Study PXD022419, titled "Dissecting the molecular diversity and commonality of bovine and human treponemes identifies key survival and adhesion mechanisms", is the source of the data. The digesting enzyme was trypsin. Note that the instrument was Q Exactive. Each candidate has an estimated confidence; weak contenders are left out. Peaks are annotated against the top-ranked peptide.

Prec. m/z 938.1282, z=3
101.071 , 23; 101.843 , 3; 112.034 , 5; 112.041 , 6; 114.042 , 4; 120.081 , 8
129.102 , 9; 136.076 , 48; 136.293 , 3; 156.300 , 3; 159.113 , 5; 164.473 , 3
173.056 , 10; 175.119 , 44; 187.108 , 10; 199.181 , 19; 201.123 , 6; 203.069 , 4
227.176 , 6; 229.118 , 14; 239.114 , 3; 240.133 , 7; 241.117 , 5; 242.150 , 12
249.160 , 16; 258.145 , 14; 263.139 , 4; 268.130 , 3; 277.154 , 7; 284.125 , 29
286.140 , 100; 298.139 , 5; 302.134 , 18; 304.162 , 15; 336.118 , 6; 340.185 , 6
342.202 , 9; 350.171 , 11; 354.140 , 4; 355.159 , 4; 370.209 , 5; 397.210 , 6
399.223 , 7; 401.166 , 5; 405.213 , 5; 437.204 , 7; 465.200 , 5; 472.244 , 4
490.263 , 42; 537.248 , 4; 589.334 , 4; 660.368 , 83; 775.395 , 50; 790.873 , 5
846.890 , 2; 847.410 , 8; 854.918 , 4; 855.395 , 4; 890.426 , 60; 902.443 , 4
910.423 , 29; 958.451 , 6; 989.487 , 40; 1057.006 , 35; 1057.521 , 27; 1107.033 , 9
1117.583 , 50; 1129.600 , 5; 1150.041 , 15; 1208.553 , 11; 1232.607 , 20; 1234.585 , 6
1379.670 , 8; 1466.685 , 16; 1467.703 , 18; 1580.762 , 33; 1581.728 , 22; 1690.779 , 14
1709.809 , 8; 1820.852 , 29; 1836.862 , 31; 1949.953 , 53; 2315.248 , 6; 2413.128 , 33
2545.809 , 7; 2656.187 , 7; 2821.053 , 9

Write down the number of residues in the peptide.
It has 25 residues.

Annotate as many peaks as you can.
286.14 → b3
660.37 → y6
890.43 → y8
1949.95 → y17
1117.58 → y10
775.40 → y7
136.08 → Y immonium
175.12 → y1
490.26 → y4
989.49 → y9
1057.01 → y18(2+)
1580.76 → b14
1836.86 → y16
284.13 → DSV-H2O internal
910.42 → y16-NH3(2+)
101.07 → Q immonium
1232.61 → b11
199.18 → LL-CO internal
302.13 → DSV internal
249.16 → YL-CO internal
304.16 → y2
229.12 → DL internal
258.15 → a3
242.15 → LQ internal
350.17 → SVY internal
187.11 → SV internal
173.06 → b2
342.20 → DLL internal
1379.67 → y12
120.08 → F immonium
277.15 → YL internal
437.20 → y8-NH3(2+)
399.22 → b4
201.12 → DL-CO internal
227.18 → LL internal
790.87 → y14(2+)
159.11 → SV-CO internal
405.21 → YLQ internal
465.20 → DSVY internal
401.17 → VDDA internal
370.21 → LQQ internal
263.14 → VY internal
472.24 → y4-H2O
854.92 → y15(2+)
589.33 → y5
268.13 → b3-H2O

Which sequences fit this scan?
GDLLDSVYLQQNSFDKVDDAVSVER
How sure: 99%
Other possibilities: none close

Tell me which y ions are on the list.
y1, y2, y4, y5, y6, y7, y8, y9, y10, y12, y14, y15, y16, y17 and y18.

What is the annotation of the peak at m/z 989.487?
At m/z 989.487: y9, corresponding to the last 9 residues (VDDAVSVER), charge 1+.

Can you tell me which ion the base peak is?
Assignment for m/z 286.140: b3, i.e. the first 3 residues (GDL), charge 1+.